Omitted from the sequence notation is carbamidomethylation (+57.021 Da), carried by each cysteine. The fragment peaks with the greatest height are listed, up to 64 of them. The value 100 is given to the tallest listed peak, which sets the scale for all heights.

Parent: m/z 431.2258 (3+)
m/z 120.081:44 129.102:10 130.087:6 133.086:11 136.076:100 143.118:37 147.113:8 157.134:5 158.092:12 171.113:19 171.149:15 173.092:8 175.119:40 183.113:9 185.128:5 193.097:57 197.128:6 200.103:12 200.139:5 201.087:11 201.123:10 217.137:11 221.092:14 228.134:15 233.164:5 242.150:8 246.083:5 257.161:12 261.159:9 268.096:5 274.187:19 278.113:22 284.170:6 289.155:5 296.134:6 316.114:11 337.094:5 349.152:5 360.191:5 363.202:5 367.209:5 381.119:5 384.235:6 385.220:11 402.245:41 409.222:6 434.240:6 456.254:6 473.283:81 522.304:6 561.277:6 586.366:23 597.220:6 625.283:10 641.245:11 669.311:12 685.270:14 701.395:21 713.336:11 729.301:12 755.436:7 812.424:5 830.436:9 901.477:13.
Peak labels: 175.119: y1, 274.187: y2, 402.245: y3, 473.283: y4, 586.366: y5, 701.395: y6, 830.436: y7, 901.477: y8, 221.092: b2, 278.113: b3, 158.092: y1-NH3, 257.161: y2-NH3, 384.235: y3-H2O, 385.220: y3-NH3, 456.254: y4-NH3, 812.424: y7-H2O, 193.097: a2, 143.118: int GL-CO, 157.134: int LA-CO, 171.113: int GL, 173.092: int AE-CO, 185.128: int LA, 200.103: int AQ, 200.139: int QV-CO, 201.087: int AE, 228.134: int QV, 242.150: int GLA, 316.114: int AED, 136.076: Y immonium
Proposed peptide: GYGLAEDLAQVR
Match confidence: high, 99%
Modified residues: none; Elemental formula: C56H90N16O19; Theoretical neutral mass: 1290.6568 Da; Error: -1.0 ppm; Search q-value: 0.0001; Measured neutral mass: 1290.656 Da; Order not shown by the fragments: G1-Y2

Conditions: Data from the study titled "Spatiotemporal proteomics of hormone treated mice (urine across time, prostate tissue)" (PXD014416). Source species: Mus musculus. Recorded for this sample: material: prostate; treatment: untreated; time: 8 weeks. Protease for the digest: trypsin. Tandem mass spectra were obtained on Q Exactive by means of HCD fragmentation.